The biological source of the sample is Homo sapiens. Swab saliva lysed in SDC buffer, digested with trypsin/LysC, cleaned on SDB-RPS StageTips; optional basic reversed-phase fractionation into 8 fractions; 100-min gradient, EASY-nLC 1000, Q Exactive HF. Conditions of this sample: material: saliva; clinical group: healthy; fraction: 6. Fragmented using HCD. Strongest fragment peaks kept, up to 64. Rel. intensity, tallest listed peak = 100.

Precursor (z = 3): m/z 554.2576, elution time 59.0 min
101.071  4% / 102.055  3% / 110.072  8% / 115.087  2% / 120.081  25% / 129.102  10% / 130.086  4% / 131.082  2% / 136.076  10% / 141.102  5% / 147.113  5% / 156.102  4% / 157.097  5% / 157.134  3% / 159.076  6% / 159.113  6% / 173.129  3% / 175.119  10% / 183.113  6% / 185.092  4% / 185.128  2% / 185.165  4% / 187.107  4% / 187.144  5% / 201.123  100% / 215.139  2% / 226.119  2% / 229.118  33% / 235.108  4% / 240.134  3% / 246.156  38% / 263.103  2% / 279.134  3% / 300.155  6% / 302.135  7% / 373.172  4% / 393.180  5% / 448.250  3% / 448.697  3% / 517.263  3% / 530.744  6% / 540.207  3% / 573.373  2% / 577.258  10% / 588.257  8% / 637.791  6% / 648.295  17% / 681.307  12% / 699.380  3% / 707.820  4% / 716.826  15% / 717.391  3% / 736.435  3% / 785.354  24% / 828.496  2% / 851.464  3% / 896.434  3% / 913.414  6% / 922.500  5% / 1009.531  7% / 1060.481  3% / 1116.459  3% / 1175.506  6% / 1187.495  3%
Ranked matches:
1. DLASVDFQHASEDAR [very high, 99%]
Modifications: none | Theoretical neutral mass: 1659.7489 Da | Backbone bonds with an ion: 11 of 14 | Organism: Homo sapiens | Order not shown by the fragments: D1-L2, S11-D13
Matched peaks: 101.071 = imm Q | 102.055 = imm E | 110.072 = imm H | 120.081 = imm F | 131.082 = int(AS-CO) | 157.134 = int(LA-CO) | 159.076 = int(AS) | 159.113 = int(SV-CO) | 175.119 = y1+ | 185.128 = int(LA) | 187.107 = int(SV) | 201.123 = a2+ | 229.118 = b2+ | 235.108 = int(DF-CO) | 246.156 = y2+ | 263.103 = int(DF) | 300.155 = b3+ | 302.135 = int(SVD) | 373.172 = int(ASVD) | 393.180 = y7++ | 448.697 = y8-NH3++ | 530.744 = y9++ | 577.258 = y5+ | 588.257 = y10++ | 637.791 = y11++ | 648.295 = y6+ | 681.307 = y12++ | 707.820 = y13-H2O++ | 716.826 = y13++ | 785.354 = y7+ | 913.414 = y8+ | 1060.481 = y9+ | 1175.506 = y10+
Probably co-isolated: PSADYVLSVR/2 at m/z 553.80, with 185.092 = b2+ | 573.373 = y5+ | 736.435 = y6+ | 851.464 = y7+ | 922.500 = y8+ | 1009.531 = y9+